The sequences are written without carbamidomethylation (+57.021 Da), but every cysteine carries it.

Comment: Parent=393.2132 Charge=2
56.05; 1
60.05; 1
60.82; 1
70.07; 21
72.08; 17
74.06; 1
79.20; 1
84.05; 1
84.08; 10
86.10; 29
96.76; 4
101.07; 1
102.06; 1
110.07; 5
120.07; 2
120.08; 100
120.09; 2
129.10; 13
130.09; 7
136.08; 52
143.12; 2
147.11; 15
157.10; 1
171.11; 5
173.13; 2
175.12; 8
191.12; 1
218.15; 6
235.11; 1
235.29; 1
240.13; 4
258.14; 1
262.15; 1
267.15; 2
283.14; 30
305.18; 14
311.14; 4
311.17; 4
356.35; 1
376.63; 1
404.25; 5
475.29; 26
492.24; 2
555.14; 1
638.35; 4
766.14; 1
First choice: FYAVSAK [confident]
PTMs: none
Calculated mass: 784.4119 Da
Mass error: -0.1 ppm
Matched intensity: 76%
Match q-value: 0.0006
Protein match: Calreticulin (TRIADDRAFT_63359, B3S3X6)
Protein positions: 73-79
Precursor neutral mass: 784.412 Da
Explained peaks: 147.11 [y1], 218.15 [y2], 305.18 [y3], 404.25 [y4], 475.29 [y5], 638.35 [y6], 311.14 [b2], 129.10 [y1-H2O], 130.09 [y1-NH3], 283.14 [a2], 143.12 [internal AV-CO], 171.11 [internal AV], 235.11 [internal YA], 240.13 [internal AVS-H2O], 258.14 [internal AVS], 60.05 [imm(S)], 72.08 [imm(V)], 84.08 [imm(K-NH3)], 120.08 [imm(F)], 136.08 [imm(Y)]

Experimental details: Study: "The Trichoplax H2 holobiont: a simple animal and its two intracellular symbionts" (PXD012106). This sample is of Trichoplax sp. H2 origin. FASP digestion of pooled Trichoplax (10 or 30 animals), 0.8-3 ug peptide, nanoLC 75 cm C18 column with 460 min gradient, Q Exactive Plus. Recorded for this sample: material: whole animals. Proteolysis was carried out with trypsin. The fragments were produced by HCD.